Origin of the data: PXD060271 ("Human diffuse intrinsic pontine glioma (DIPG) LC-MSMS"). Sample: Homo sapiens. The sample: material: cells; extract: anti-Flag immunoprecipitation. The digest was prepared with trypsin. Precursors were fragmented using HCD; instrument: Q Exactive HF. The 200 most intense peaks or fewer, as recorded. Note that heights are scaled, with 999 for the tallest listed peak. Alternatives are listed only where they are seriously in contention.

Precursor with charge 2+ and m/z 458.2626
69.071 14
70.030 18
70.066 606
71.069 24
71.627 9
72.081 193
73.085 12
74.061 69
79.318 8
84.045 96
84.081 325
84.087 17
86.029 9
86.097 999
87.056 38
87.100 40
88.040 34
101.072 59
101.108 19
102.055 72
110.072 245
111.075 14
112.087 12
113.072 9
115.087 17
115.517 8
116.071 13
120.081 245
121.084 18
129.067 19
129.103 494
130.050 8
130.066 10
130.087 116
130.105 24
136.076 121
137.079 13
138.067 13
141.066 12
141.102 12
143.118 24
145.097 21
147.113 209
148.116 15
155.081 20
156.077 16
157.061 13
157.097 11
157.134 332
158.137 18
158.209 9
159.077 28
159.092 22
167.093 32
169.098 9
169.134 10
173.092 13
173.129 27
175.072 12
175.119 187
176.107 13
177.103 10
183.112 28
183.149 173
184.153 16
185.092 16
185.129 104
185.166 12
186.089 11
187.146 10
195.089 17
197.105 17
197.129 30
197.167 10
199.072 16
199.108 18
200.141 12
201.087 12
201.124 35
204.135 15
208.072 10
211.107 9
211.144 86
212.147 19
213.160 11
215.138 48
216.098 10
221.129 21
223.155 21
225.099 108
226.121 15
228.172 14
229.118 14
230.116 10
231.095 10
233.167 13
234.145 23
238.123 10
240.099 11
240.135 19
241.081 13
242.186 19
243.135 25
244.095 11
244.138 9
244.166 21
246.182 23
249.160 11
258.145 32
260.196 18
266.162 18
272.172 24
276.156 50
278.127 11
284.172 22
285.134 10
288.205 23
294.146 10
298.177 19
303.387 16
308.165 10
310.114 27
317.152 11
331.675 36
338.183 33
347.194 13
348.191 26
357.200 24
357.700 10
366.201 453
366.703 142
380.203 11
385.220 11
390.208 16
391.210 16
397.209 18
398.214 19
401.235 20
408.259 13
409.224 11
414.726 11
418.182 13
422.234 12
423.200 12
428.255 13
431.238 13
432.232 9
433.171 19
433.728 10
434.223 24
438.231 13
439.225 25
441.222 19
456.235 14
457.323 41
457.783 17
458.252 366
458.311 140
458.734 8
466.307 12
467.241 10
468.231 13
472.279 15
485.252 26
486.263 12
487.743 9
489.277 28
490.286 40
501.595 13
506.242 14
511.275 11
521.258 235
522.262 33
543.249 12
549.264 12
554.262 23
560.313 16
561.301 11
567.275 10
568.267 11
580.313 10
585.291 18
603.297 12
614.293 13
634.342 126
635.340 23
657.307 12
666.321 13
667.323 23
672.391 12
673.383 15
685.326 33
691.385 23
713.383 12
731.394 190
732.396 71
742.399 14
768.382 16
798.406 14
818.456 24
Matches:
  ALPLSSAEK: 0.99
Molecular formula: C40H70N10O14
Calculated mass: 914.5073 Da
Precursor mass error: +3.7 ppm
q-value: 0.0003
Protein's organism: Homo sapiens
Stretches of unproven order: A1-L2
What each peak is: {"70.066": "immonium P", "71.069": "immonium P iso1", "84.045": "immonium E-H2O", "84.081": "immonium K-NH3", "86.097": "immonium L/I", "87.100": "immonium L/I iso1", "101.108": "immonium K", "102.055": "immonium E", "129.103": "y1-H2O", "130.087": "y1-NH3", "141.066": "internal-SA-H2O", "147.113": "y1", "148.116": "y1 iso1", "157.061": "internal-SS-H2O", "157.134": "a2", "158.137": "a2 iso1", "159.077": "internal-SA", "173.092": "internal-AE-CO", "173.129": "internal-LS-CO", "175.072": "internal-SS", "183.112": "internal-LS-H2O", "183.149": "internal-LP-CO", "184.153": "internal-LP-CO iso1", "185.129": "b2", "201.087": "internal-AE", "201.124": "internal-LS", "211.144": "internal-LP", "212.147": "internal-LP iso1", "258.145": "y2-H2O", "276.156": "y2", "298.177": "internal-PLS", "347.194": "y3", "366.201": "y7^2", "366.703": "y7^2 iso1", "434.223": "y4", "521.258": "y5", "522.262": "y5 iso1", "585.291": "internal-PLSSAE", "634.342": "y6", "635.340": "y6 iso1", "713.383": "y7-H2O", "731.394": "y7", "732.396": "y7 iso1"}